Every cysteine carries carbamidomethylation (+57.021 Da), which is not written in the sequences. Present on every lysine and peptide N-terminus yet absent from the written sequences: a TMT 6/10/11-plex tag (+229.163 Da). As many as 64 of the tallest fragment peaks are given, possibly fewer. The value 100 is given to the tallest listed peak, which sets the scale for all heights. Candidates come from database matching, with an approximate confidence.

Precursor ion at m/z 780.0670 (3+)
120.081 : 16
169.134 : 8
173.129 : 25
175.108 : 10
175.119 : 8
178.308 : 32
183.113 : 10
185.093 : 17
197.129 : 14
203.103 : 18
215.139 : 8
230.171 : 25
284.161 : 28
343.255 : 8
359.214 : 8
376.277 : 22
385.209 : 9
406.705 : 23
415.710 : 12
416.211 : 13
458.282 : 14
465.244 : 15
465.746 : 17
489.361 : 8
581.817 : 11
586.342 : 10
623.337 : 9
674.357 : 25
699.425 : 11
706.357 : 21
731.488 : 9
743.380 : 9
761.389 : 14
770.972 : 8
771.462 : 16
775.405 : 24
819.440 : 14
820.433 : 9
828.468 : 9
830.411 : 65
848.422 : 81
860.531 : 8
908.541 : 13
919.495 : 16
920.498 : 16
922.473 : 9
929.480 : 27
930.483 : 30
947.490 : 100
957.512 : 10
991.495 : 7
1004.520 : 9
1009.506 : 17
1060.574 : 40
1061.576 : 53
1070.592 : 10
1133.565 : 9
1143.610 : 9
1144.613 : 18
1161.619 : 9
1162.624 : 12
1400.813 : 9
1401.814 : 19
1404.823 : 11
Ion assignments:
| m/z | ion |
|---|---|
| 120.08 | Imm-F |
| 175.12 | y1 |
| 230.17 | intact tag |
| 706.36 | y6 |
| 775.41 | b5 |
| 819.44 | y7 |
| 922.47 | b6 |
| 991.50 | b7-H2O |
| 1004.52 | y9 |
| 1009.51 | b7 |
| 1133.57 | y10 |
Proposed sequence: SESLEFSPVENAIGMIETR
Estimated confidence: high, 90%
Modified residues: only the fixed ones
Molecular formula: C98[13C]4H165N24[15N]O35S
Cleavages seen: 8 of 18
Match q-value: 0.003
Measured neutral mass: 2337.179 Da
Stretches of unproven order: S1-E5, P8-V9, N11-A12, G14-T18
Likely interfering peptide: ENLIEELLK, charge 2, m/z 779.98; its peaks: y1 376.28, y2 489.36, b3 586.34, b4 699.43, y4 731.49, b5 828.47, y5 860.53, b6 957.51, b7 1070.59

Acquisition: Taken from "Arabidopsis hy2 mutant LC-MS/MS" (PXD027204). Sample species: Arabidopsis thaliana. Sample details: strain: Col-4; material: seedlings; genotype: wild type; medium: half-strength Murashige and Skoog, 1% sucrose, agar; fraction: 5. Enzymatic digestion was performed using trypsin. Setup: Orbitrap Fusion Lumos, HCD.